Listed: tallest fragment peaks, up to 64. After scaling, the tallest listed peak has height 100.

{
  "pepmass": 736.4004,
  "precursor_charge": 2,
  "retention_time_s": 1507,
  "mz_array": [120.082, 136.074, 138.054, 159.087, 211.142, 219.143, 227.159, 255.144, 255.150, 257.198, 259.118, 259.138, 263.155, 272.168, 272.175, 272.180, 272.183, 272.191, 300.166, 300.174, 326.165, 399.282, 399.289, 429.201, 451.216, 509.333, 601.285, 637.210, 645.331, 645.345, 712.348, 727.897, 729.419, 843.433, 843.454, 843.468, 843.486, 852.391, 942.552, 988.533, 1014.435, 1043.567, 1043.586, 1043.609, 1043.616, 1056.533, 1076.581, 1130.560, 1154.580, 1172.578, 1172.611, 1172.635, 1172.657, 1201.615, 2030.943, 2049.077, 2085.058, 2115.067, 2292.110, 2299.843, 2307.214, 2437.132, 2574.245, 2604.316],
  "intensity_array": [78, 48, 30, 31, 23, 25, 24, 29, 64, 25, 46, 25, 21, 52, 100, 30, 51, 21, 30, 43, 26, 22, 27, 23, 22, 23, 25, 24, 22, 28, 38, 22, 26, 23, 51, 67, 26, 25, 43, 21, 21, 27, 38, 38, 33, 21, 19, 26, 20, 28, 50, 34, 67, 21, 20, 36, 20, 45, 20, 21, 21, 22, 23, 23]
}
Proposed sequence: WLETVNDKSGPLI (0.99)
Modifications: none; Monoisotopic mass: 1470.7718 Da; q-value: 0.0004; Stretches of unproven order: W1-L2, D7-G10, P11-I13
Peak identities:
272.175 a(2)
843.454 y(8)
1172.611 y(11)
300.174 b(2)
942.552 y(9)
159.087 a(1)
1043.567 y(10)
729.419 y(7)
1130.560 b(10)
429.201 b(3)
727.897 precursor-NH3^2+
1056.533 b(9)-NH3
1154.580 y(11)-H2O

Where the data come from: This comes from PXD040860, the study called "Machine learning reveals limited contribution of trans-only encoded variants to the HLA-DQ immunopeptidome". Taxonomy: Homo sapiens. Experimental condition: run type: fraction series; strain: IHW09060; material: HLA-homozygous B lymphoblastoid cells; medium: RPMI with 15% fetal bovine serum and sodium pyruvate; extract: HLA-DQ-bound peptides (SPVL3 antibody affinity eluate); fraction: RP-HPLC fraction 23. A protease was not used on the sample before the peptides were measured. Measured on TripleTOF 5600.